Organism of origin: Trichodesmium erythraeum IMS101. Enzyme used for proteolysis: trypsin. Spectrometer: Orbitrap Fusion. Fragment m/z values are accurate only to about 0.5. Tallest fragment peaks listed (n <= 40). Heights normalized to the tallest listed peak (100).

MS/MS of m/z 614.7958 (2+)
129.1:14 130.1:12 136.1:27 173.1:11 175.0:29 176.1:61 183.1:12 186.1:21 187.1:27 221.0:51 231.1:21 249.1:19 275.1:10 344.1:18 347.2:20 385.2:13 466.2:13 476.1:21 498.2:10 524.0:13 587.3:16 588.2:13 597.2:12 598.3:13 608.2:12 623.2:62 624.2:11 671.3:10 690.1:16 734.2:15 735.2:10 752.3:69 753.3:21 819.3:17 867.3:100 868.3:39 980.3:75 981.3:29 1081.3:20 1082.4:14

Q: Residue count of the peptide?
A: 10 residues in total.

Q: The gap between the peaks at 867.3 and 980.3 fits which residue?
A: That is a gap of 113.0, so it matches leucine or isoleucine (L/I) (residue mass 113.1).

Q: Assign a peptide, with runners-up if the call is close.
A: FTLDEFETAR, probability 99%

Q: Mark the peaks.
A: 175.0 [y(1)], 347.2 [y(3)], 476.1 [y(4)], 623.2 [y(5)], 752.3 [y(6)], 867.3 [y(7)], 980.3 [y(8)], 1081.3 [y(9)], 249.1 [b(2)], 753.3 [b(6)], 231.1 [b(2)-H2O], 344.1 [b(3)-H2O], 221.0 [a(2)], 624.2 [y(5) 13C], 868.3 [y(7) 13C], 981.3 [y(8) 13C], 1082.4 [y(9) 13C]

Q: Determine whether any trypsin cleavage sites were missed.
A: It has none.